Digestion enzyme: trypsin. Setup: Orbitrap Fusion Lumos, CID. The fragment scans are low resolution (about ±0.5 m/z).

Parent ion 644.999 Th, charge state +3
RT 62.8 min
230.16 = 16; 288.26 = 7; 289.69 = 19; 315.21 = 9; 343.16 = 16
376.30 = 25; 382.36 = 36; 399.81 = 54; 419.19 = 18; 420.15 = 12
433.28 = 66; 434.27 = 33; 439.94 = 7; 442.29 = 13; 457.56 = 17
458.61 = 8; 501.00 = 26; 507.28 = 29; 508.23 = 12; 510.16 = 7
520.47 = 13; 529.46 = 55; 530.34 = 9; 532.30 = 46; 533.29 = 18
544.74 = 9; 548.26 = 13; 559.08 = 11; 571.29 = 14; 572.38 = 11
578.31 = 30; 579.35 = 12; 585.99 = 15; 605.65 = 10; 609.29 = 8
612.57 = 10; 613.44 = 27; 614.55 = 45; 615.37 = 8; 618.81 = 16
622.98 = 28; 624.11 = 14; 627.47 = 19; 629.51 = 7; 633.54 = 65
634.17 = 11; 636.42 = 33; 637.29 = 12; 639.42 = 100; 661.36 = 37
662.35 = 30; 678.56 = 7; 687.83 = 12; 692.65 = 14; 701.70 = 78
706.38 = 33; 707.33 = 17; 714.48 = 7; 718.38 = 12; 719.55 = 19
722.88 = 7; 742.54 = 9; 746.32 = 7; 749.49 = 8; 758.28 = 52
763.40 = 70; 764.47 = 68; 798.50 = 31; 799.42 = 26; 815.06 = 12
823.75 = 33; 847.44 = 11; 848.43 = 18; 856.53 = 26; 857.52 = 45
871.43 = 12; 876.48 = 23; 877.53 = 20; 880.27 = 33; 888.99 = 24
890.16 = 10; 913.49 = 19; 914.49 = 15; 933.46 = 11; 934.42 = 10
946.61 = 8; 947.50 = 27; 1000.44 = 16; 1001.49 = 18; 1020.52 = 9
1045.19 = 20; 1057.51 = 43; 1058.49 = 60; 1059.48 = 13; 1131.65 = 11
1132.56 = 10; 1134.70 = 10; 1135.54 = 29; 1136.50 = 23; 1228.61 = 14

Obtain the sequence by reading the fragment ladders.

For precursor m/z 644.999 and charge 3+: neutral mass 1931.975 Da.

In the y series, reading runs from the C-terminus and begins at water plus a proton (19.018):
y2 288.26: +269.24 = a gap that fits L/I + R (order open)
y3 419.19: +130.93 = M
y4 532.30: +113.11 = L/I
y5 661.36: +129.06 = E
y6 798.50: +137.14 = H
y7 913.49: +114.99 = D
y8 1000.44: +86.95 = S
y9 1057.51: +57.07 = G
From the final y ion to the full peptide (MH+): 875.47 = a stretch that the mass alone does not identify

b ladder, read from the N-terminal end, beginning with a proton (1.007):
b2 507.28: +506.27 = a gap that fits N + Y, after taking off the terminal +229.16 (order open)
b3 578.31: +71.03 = A
b4 706.38: +128.07 = Q
b5 763.40: +57.02 = G
b6 876.48: +113.08 = L/I
b7 933.46: +56.98 = G
b8 1020.52: +87.06 = S
b9 1135.54: +115.02 = D

Combined: (506.27 Da)AQGLGSDHELM(269.24 Da). These steps give only the mass of each gap. Mass does not tell L from I, so L stands for either.

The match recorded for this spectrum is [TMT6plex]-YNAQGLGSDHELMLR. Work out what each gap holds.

506.27 Da is [TMT6plex]-YN, whose residues add up to 506.269.
269.24 Da is LR, whose residues add up to 269.185.
Peptide mass: 1931.973 Da (calculated).

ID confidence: 99%
Fragment annotation: [(701.70, "b11++"), (763.40, "b5+"), (529.46, "y9++"), (399.81, "y6++"), (758.28, "b12++"), (532.30, "y4+"), (614.55, "y11++"), (1057.51, "y9+"), (661.36, "y5+"), (706.38, "b4+"), (823.75, "b13++"), (880.27, "b14++"), (798.50, "y6+"), (578.31, "b3+"), (1135.54, "b9+"), (507.28, "b2+"), (501.00, "y8++"), (1136.50, "b9+ isotope"), (876.48, "b6+"), (913.49, "y7+"), (419.19, "y3+"), (533.29, "y4+ isotope"), (707.33, "b4+ isotope"), (1000.44, "y8+"), (585.99, "y10++"), (508.23, "b2+ isotope"), (579.35, "b3+ isotope"), (933.46, "b7+"), (1020.52, "b8+"), (288.26, "y2+"), (678.56, "y12++"), (746.32, "b5-NH3+")]